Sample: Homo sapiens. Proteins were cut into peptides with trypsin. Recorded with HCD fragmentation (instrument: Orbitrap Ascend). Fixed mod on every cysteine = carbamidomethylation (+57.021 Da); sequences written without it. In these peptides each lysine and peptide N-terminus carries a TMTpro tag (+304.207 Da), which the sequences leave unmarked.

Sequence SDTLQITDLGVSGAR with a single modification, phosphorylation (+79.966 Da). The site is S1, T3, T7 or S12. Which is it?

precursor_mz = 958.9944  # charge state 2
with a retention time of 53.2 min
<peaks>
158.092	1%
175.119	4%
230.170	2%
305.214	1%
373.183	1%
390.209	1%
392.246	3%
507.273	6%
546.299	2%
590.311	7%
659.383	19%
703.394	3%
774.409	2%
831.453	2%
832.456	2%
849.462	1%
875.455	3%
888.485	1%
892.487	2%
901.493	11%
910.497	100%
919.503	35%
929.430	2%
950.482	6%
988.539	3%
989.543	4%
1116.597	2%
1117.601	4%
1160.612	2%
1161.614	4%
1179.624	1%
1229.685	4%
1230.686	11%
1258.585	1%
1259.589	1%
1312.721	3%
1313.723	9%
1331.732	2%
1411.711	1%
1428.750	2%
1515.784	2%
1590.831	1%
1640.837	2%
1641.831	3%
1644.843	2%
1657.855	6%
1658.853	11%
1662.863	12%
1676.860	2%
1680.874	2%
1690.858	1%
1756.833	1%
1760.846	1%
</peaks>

The modification sits at T3, so the peptide is SDT[Phospho]LQITDLGVSGAR. It is T3, and not S1, that fits b(1) at 392.246 and b(2) at 507.273. y(9) at 875.455, y(10) at 988.539 and y(12) at 1229.685 can be explained by T3 but not by T7. Agreement with y(7) at 659.383, y(9) at 875.455 and y(12) at 1229.685 is found for T3 but not for S12.

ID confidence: probable
Annotation:
158.092  y(1)-NH3
175.119  y(1)
305.214  whole tag
373.183  y(4)-NH3
390.209  y(4)
392.246  b(1)
507.273  b(2)
546.299  y(6)
590.311  b(3)-H3PO4
659.383  y(7)
703.394  b(4)-H3PO4
774.409  y(8)
831.453  b(5)-H3PO4
832.456  b(5)-H3PO4 isotope
875.455  y(9)
929.430  b(5)
988.539  y(10)
1116.597  y(11)
1160.612  b(8)-H3PO4
1229.685  y(12)
1258.585  b(8)
1259.589  b(8) isotope
1312.721  y(13)-H3PO4